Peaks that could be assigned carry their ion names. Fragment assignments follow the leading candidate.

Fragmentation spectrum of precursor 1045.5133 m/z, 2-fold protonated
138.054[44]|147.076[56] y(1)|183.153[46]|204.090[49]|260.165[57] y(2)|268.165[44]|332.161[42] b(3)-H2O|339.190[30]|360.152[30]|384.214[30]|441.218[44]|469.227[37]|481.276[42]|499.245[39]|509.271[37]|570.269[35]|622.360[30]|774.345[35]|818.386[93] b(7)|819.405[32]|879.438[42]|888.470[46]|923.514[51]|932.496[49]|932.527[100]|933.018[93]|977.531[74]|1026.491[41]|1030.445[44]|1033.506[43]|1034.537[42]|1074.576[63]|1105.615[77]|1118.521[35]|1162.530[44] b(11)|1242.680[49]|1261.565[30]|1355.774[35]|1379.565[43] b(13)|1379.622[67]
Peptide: FTTPIEETGGEGC(cam)PAVALIQ (0.90)
PTMs: carbamidomethylation on C13
Molecular formula: C91H144N22O32S
Precursor error: +4.0 ppm
Intensity explained: 17%
Cleavages seen: 5 of 19
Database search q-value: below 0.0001
Source protein: Tumor necrosis factor receptor superfamily member 12A (TNFRSF12A, Q9NP84)
Protein positions: 110-129
Organism: Homo sapiens
Precursor neutral mass: 2089.012 Da

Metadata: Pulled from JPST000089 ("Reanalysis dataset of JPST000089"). Organism: Homo sapiens. Digestion: trypsin. Data acquired on TripleTOF 5600.